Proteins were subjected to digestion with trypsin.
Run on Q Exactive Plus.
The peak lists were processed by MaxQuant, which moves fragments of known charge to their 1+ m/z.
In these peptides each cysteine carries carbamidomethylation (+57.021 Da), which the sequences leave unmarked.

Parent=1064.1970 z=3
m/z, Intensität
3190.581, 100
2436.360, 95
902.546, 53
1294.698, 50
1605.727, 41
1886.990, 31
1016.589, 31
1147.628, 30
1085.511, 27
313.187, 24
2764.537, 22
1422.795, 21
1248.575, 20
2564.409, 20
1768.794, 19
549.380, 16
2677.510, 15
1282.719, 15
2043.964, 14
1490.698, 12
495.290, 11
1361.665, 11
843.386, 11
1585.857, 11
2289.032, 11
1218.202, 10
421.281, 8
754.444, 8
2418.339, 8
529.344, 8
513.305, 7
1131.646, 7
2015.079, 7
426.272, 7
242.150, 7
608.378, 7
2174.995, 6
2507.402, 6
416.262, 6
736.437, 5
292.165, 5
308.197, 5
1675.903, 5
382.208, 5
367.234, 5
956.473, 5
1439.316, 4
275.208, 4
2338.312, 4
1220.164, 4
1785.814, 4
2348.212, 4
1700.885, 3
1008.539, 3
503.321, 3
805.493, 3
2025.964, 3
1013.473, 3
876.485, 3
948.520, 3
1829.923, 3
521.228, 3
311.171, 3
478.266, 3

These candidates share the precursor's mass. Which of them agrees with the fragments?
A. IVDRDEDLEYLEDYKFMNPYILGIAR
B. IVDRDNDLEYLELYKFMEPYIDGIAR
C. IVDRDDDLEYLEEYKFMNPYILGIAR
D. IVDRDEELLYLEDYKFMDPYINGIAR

Choice A, IVDRDEDLEYLEDYKFMNPYILGIAR.

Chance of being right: 99%
Peaks accounted for:
ion	m/z
y4	416.26
y5	529.34
y7	805.49
y8	902.55
y9	1016.59
y10	1147.63
y11	1294.70
y12	1422.80
y13	1585.86
y14	1700.89
y15	1829.92
y19	2348.21
b7	843.39
b8	956.47
b9	1085.51
b10	1248.58
b11	1361.67
b12	1490.70
b13	1605.73
b14	1768.79
b16	2043.96
b17	2175.00
b18	2289.03
b16-H2O^2+	1013.47
precursor	3190.58
int. GIA	242.15
int. YK	292.17
int. DLEY	521.23